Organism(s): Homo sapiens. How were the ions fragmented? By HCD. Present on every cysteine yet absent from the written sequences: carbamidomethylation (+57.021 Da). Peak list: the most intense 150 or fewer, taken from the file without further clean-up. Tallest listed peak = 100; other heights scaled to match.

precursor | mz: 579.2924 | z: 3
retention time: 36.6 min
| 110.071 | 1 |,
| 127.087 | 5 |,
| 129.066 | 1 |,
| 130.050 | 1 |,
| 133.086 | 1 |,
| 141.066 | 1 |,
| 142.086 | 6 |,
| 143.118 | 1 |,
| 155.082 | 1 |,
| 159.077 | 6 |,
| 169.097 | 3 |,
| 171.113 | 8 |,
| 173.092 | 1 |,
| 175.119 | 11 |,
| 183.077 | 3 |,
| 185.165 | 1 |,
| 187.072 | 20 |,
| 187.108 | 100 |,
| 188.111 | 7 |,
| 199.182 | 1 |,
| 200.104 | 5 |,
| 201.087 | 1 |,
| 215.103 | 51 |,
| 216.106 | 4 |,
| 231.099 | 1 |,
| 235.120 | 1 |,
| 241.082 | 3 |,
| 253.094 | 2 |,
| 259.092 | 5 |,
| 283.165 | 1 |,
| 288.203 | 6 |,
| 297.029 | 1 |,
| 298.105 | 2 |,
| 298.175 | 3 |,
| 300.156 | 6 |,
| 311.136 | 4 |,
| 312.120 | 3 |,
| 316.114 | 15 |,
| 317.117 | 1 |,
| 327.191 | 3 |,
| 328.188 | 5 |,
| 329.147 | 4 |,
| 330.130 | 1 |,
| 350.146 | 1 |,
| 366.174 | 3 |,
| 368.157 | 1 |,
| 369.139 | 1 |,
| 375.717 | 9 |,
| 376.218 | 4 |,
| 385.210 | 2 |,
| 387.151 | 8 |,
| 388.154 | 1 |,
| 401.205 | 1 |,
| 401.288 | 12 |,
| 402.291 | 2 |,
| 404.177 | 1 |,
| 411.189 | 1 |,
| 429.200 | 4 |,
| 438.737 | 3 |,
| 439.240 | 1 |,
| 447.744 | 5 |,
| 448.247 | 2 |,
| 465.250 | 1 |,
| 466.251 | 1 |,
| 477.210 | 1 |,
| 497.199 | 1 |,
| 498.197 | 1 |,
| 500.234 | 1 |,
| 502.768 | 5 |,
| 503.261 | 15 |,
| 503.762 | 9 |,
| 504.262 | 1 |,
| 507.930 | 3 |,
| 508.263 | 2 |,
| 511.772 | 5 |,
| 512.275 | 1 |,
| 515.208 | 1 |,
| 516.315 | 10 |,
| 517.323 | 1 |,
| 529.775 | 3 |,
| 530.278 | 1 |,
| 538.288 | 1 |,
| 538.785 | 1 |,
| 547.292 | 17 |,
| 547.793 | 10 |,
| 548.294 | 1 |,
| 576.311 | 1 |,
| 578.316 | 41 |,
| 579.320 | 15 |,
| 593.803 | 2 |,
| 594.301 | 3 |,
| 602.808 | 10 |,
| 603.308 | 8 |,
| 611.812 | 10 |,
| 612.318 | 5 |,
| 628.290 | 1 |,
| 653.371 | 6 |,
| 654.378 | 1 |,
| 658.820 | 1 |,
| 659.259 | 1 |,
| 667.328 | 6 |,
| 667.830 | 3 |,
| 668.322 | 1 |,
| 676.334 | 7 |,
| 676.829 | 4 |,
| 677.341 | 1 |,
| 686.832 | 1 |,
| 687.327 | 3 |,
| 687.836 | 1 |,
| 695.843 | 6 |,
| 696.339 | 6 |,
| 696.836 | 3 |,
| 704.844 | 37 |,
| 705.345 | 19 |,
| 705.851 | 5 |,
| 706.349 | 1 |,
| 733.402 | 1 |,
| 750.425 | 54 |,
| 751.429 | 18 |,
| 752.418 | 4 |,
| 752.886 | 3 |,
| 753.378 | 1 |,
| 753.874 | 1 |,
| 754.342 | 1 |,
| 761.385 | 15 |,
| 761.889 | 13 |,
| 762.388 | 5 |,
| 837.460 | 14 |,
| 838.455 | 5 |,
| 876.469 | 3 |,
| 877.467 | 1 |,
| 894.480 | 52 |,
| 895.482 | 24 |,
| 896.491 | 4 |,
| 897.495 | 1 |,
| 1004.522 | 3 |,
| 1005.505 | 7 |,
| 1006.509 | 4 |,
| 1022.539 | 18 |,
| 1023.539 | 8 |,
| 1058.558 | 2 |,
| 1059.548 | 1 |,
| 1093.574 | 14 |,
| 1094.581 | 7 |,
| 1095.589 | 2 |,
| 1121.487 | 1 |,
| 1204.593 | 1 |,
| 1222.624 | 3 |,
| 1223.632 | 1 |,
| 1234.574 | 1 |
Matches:
1) DVLGEEAQGSPHDIIR, 0.99
Chemical formula: C73H118N22O27
Error: +1.0 ppm
Intensity explained: 86%
Backbone bonds with an ion: 14 of 15
Neutral mass: 1734.855 Da
Interpreted peaks: 175.12 is y_1, 288.20 is y_2, 401.29 is y_3, 516.32 is y_4, 653.37 is y_5, 327.19 is y_5++, 750.43 is y_6, 375.72 is y_6++, 837.46 is y_7, 894.48 is y_8, 447.74 is y_8++, 1022.54 is y_9, 511.77 is y_9++, 1093.57 is y_10, 547.29 is y_10++, 1222.62 is y_11, 611.81 is y_11++, 676.33 is y_12++, 704.84 is y_13++, 761.39 is y_14++, 507.93 is y_14+++, 215.10 is b_2, 328.19 is b_3, 385.21 is b_4, 733.40 is y_6-NH3, 876.47 is y_8-H2O, 438.74 is y_8-H2O++, 1004.52 is y_9-H2O, 1005.51 is y_9-NH3, 502.77 is y_9-H2O++, 503.26 is y_9-NH3++, 538.29 is y_10-H2O++, 602.81 is y_11-H2O++, 667.33 is y_12-H2O++, 695.84 is y_13-H2O++, 696.34 is y_13-NH3++, 187.11 is a_2, 143.12 is internal-LG-CO, 159.08 is internal-GE-CO, 171.11 is internal-LG, 173.09 is internal-EA-CO, 183.08 is internal-EA-H2O, 187.07 is internal-GE, 200.10 is internal-AQ, 201.09 is internal-EA, 231.10 is internal-EE-CO, 235.12 is internal-PH, 241.08 is internal-EE-H2O, 253.09 is internal-HD, 259.09 is internal-EE, 298.11 is internal-GEE-H2O, 300.16 is internal-LGE, 311.14 is internal-EAQ-H2O, 312.12 is internal-EEA-H2O, 316.11 is internal-GEE, 329.15 is internal-EAQ, 330.13 is internal-EEA, 350.15 is internal-PHD, 387.15 is internal-GEEA, 429.20 is internal-LGEE, 576.31 is internal-PHDII, 110.07 is imm(H), 188.11 is a_2 isotope, 216.11 is b_2 isotope, 317.12 is internal-GEE isotope, 376.22 is y_6++ isotope, 388.15 is internal-GEEA isotope, 402.29 is y_3 isotope, 439.24 is y_8-H2O++ isotope, 448.25 is y_8++ isotope, 503.76 is y_9-NH3++ isotope, 504.26 is y_9-NH3++ 2nd isotope, 508.26 is y_14+++ isotope, 512.28 is y_9++ isotope, 517.32 is y_4 isotope, 538.79 is y_10-H2O++ isotope, 547.79 is y_10++ isotope, 548.29 is y_10++ 2nd isotope, 603.31 is y_11-H2O++ isotope, 612.32 is y_11++ isotope, 654.38 is y_5 isotope, 667.83 is y_12-H2O++ isotope, 696.84 is y_13-NH3++ isotope, 705.35 is y_13++ isotope, 705.85 is y_13++ 2nd isotope, 706.35 is y_13++ 3rd isotope, 751.43 is y_6 isotope, 761.89 is y_14++ isotope, 762.39 is y_14++ 2nd isotope, 877.47 is y_8-H2O isotope, 895.48 is y_8 isotope, 896.49 is y_8 2nd isotope, 897.50 is y_8 3rd isotope, 1006.51 is y_9-NH3 isotope, 1023.54 is y_9 isotope, 1094.58 is y_10 isotope, 1095.59 is y_10 2nd isotope, 1223.63 is y_11 isotope